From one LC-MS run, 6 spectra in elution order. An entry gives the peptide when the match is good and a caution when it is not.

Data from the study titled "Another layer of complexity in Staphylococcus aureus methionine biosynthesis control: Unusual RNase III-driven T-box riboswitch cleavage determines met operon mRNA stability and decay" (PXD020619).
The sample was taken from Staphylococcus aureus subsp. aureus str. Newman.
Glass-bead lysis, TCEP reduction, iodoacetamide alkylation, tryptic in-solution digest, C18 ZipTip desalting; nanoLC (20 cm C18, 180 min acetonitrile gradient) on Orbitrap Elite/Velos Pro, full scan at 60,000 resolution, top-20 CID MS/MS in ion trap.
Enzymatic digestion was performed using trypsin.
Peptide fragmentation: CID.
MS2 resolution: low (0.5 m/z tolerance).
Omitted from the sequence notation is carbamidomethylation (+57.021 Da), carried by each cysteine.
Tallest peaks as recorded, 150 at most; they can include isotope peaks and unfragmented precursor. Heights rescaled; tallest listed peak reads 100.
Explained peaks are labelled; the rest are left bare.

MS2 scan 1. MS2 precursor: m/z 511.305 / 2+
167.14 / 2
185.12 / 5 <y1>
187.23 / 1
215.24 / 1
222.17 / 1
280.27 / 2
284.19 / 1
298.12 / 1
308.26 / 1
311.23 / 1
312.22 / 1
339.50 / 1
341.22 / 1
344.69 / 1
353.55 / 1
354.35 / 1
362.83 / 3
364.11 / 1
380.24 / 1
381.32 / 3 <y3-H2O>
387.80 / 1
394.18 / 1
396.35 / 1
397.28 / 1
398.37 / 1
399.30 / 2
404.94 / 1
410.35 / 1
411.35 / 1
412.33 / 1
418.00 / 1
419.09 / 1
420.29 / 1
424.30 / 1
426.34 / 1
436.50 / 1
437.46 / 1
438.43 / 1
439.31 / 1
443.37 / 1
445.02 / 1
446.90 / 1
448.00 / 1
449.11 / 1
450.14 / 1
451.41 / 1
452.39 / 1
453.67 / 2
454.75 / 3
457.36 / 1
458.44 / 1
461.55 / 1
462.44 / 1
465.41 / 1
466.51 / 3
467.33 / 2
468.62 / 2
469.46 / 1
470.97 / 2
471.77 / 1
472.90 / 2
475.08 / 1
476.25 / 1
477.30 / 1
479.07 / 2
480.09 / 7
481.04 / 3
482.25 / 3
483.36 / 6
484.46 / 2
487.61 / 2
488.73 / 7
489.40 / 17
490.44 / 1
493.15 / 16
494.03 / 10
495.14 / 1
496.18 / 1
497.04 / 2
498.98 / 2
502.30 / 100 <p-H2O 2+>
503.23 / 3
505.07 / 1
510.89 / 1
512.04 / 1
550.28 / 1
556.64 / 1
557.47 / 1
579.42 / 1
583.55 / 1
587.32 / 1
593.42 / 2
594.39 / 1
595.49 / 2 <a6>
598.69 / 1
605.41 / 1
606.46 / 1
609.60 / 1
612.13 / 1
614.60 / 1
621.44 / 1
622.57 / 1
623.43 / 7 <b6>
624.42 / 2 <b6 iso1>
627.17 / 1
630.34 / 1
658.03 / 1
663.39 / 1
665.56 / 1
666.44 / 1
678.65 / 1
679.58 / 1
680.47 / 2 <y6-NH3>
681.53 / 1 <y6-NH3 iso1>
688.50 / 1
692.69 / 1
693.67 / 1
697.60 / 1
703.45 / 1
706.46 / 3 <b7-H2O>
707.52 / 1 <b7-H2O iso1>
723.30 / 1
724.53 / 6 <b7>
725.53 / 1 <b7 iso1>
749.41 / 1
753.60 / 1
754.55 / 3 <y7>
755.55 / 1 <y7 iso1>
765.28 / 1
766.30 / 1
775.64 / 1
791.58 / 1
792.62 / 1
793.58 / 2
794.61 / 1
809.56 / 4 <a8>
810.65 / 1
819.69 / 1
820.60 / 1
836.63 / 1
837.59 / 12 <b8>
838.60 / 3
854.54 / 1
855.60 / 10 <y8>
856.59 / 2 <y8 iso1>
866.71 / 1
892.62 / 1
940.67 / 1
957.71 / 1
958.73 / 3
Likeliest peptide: R[+10.0083]TGNAITLR[+10.0083]
How sure: firm, 99%
Elemental formula: C29[13C]12H76N8[15N]8O13; Calculated mass: 1020.5943 Da; Protein: Arginine--tRNA ligase (argS, A6QER9); Position in protein: 384-392; Taxon: Staphylococcus aureus; Residues whose order the peaks leave open: G3-I6

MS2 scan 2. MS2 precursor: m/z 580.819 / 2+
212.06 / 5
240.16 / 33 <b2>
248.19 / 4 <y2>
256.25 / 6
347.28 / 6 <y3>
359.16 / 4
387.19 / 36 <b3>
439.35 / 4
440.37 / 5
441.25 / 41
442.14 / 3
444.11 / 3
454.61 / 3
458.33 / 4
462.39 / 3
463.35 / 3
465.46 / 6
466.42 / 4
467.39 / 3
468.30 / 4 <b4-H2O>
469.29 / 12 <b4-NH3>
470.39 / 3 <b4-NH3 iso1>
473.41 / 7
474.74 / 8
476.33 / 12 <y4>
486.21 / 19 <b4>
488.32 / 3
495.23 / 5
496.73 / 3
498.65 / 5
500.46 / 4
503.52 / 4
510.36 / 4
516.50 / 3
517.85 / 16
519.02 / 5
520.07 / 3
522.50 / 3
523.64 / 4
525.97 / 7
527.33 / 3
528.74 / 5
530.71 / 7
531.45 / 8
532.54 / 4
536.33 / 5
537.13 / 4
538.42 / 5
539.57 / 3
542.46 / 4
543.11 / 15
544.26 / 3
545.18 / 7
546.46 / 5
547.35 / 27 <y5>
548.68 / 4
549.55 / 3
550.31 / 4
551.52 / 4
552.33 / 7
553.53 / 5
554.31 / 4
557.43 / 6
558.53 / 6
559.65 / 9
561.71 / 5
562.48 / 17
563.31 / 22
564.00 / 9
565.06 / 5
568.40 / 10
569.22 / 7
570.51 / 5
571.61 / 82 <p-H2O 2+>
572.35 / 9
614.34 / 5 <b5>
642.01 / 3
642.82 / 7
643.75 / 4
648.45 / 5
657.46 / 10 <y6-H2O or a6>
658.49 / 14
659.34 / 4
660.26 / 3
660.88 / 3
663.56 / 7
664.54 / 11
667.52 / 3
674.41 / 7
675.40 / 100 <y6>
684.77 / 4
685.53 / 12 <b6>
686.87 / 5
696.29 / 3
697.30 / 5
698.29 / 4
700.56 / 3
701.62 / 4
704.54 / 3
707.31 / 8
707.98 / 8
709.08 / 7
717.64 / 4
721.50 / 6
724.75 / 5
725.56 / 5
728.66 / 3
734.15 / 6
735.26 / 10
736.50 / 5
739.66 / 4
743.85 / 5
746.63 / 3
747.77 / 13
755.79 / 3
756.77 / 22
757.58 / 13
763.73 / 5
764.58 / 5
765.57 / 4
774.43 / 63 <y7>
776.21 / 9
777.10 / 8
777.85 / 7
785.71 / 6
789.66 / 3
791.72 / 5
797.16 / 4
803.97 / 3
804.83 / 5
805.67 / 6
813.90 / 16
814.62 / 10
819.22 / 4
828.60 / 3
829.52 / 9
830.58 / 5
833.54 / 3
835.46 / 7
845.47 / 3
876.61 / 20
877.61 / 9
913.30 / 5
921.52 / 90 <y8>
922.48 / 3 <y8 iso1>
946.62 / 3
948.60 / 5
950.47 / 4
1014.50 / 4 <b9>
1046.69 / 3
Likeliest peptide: [+26.0157]-VNFVQAEVTK
How sure: good, 85%
Calculated mass: 1159.6237 Da; Protein: Type II NADH:quinone oxidoreductase (SAV0941, Q99VE0); Position in protein: 76-85; Taxon: Staphylococcus aureus; Residues whose order the peaks leave open: V1-N2

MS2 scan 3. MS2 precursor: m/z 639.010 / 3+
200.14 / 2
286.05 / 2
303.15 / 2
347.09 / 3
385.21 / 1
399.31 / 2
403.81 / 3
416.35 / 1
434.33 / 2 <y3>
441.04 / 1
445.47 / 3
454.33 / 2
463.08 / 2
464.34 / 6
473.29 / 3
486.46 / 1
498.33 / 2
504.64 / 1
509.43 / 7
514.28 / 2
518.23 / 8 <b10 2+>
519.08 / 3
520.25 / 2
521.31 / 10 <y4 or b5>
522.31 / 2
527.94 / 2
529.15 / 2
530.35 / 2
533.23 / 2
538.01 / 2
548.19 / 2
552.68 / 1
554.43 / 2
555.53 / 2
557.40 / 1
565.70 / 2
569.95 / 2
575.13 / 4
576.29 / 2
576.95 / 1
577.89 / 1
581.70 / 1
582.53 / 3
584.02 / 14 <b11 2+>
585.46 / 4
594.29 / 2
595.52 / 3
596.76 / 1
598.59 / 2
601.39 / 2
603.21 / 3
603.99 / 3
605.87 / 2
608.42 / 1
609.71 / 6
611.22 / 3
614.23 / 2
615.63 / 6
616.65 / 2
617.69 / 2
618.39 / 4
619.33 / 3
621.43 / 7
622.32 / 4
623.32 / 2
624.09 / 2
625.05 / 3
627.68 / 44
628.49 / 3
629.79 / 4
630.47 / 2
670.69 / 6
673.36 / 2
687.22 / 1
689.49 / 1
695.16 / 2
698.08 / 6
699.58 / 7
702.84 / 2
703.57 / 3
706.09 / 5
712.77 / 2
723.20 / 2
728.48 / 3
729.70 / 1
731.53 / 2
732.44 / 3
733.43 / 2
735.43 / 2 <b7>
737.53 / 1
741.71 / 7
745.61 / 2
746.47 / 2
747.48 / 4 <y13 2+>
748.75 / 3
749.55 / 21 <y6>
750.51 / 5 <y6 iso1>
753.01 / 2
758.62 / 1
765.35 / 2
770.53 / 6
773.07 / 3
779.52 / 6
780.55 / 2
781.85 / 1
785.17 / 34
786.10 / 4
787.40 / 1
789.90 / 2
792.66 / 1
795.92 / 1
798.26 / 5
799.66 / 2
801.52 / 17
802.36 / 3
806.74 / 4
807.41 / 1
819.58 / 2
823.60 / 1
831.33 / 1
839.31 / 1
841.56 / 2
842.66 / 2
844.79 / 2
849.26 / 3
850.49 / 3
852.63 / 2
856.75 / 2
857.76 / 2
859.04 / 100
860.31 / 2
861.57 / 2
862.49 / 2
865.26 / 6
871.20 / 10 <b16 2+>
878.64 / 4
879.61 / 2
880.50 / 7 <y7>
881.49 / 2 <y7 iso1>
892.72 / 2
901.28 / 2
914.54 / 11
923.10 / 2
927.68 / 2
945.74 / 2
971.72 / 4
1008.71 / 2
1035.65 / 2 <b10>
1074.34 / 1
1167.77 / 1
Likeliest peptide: [+26.0157]-LGKPVITATQMLDSMQR
How sure: fair, 75%

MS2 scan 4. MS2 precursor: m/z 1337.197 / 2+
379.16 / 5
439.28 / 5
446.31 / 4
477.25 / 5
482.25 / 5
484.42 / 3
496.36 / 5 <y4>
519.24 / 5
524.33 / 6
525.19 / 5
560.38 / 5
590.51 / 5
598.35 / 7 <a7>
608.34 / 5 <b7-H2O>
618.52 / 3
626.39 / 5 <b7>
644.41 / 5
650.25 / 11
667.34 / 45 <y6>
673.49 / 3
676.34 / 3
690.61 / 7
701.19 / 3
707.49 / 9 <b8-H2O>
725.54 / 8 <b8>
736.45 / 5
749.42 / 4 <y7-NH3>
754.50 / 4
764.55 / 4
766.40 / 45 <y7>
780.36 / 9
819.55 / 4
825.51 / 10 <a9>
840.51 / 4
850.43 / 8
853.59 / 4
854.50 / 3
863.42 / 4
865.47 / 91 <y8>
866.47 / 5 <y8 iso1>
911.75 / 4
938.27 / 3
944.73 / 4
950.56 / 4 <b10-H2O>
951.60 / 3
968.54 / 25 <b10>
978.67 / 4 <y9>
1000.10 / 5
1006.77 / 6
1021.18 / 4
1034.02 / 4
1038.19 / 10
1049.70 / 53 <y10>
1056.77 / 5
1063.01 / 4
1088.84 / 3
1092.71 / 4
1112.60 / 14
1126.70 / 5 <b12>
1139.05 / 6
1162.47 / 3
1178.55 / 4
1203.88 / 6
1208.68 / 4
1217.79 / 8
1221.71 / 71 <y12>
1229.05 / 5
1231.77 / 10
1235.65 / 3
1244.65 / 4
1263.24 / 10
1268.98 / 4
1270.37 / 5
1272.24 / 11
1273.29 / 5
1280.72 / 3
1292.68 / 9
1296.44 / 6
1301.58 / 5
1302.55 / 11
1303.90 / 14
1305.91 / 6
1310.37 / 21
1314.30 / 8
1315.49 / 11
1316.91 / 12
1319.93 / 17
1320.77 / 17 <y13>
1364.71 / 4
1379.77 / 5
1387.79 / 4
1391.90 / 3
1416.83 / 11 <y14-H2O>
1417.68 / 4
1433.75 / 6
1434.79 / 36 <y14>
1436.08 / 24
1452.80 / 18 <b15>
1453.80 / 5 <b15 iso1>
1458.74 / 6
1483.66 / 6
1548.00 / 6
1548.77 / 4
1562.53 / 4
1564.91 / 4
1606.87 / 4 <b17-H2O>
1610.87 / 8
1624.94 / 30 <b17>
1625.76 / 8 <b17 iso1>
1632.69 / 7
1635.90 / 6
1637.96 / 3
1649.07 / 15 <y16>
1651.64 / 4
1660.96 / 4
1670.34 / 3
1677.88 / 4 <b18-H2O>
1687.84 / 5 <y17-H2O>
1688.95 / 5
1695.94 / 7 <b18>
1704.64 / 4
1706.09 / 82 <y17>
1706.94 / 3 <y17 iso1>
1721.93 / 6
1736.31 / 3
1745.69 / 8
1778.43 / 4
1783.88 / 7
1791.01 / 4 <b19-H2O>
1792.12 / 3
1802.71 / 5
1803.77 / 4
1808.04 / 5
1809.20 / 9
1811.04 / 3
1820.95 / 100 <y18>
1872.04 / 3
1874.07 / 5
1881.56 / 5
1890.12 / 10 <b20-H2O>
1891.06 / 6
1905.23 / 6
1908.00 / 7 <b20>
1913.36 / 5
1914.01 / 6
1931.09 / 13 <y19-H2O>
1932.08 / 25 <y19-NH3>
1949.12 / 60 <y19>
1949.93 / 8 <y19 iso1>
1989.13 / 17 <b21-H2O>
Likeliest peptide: GPSASLLVQN[+0.9840]GTLNVGDAIVVGNTYGR
How sure: firm, 99%
Elemental formula: C115H189N33O40; Calculated mass: 2672.3770 Da; Protein: Translation initiation factor IF-2 (infB, A6QGG8); Position in protein: 397-423; Taxon: Staphylococcus aureus; Residues whose order the peaks leave open: G1-L7, G16-D17, G22-N23, T24-R27

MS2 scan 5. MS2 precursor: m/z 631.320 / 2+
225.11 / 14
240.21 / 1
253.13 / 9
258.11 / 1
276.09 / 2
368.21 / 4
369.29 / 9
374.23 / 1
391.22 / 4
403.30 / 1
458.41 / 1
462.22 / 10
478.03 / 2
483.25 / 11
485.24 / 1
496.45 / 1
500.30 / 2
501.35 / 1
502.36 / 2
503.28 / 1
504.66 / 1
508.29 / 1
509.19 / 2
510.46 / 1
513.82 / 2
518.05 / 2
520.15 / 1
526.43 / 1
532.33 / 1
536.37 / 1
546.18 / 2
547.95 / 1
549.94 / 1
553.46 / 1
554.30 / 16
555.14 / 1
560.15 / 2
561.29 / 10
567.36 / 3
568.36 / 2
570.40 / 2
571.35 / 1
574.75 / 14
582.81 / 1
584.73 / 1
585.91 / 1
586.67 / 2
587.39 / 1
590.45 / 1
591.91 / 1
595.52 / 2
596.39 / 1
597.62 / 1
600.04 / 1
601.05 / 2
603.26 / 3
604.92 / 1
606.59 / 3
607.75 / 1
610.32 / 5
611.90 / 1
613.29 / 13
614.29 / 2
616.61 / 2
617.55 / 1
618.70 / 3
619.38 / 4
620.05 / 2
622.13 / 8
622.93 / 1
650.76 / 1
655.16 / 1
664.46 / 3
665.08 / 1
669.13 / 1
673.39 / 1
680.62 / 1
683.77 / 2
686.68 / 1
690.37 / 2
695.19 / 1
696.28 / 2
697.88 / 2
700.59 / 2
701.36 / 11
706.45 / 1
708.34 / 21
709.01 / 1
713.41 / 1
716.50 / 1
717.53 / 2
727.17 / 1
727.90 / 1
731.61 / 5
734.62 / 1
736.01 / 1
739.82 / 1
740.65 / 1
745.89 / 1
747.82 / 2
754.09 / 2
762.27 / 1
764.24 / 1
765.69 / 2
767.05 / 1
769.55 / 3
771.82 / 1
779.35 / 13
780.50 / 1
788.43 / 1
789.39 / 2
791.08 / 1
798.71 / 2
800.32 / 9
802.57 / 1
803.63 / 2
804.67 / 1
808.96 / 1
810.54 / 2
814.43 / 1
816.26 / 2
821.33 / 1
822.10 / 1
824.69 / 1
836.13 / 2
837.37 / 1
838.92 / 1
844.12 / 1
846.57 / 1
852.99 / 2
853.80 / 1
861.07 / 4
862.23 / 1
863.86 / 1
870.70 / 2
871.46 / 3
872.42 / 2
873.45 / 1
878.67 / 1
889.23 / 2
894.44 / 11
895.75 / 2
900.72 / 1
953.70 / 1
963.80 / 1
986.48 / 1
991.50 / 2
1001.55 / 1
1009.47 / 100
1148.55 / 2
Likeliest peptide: unidentified

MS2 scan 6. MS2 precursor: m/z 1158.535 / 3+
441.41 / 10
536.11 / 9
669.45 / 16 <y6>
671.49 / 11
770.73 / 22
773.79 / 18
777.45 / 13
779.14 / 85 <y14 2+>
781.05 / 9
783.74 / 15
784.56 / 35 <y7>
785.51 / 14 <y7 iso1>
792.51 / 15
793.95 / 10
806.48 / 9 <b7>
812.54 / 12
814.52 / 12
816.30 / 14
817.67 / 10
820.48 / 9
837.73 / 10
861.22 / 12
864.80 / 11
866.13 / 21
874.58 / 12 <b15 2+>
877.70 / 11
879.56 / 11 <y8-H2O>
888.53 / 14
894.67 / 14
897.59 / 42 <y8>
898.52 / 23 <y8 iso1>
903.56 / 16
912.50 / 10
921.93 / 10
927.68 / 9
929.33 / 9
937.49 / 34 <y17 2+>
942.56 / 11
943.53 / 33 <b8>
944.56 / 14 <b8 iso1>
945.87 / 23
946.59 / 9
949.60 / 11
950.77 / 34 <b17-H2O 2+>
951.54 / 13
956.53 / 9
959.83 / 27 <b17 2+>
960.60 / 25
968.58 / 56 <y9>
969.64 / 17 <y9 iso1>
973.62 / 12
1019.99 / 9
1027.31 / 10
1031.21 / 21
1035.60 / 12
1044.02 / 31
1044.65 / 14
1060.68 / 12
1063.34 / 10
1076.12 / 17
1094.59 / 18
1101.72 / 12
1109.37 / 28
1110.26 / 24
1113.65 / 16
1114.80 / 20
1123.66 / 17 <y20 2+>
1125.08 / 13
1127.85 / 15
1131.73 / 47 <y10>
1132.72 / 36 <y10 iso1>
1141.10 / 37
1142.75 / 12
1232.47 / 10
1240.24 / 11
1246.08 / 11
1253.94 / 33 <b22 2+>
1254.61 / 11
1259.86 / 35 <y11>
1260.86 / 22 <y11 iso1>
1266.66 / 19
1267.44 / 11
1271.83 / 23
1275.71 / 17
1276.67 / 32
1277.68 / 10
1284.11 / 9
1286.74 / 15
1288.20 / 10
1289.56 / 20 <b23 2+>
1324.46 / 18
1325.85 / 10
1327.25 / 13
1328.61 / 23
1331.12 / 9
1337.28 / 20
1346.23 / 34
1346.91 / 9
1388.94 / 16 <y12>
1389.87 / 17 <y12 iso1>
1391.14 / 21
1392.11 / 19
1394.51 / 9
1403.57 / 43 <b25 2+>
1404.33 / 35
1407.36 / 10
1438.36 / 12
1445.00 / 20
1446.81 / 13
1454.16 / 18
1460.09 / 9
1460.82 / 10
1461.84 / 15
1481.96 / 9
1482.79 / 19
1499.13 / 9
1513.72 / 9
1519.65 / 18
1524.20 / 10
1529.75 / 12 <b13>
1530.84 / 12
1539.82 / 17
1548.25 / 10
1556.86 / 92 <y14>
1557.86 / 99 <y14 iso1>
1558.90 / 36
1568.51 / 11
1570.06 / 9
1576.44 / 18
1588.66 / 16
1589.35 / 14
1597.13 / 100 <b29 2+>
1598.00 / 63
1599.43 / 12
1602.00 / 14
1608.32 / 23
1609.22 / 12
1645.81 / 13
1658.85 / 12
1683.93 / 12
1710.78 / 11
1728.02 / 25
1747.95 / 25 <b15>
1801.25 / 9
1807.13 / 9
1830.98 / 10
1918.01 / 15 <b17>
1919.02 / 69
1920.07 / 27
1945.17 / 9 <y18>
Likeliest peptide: MQGYNVLHPMGWDAFGLPAEQYALDTGNDPR[+10.0083]
How sure: firm, 99%
Elemental formula: C148[13C]6H223N37[15N]4O47S2; Calculated mass: 3472.5844 Da; Protein: Leucine--tRNA ligase (leuS, A6QHU1); Position in protein: 68-98; Taxon: Staphylococcus aureus; Residues whose order the peaks leave open: M1-L7, P9-G11, W12-D13, G16-L17, P18-A19, T26-D29, P30-R31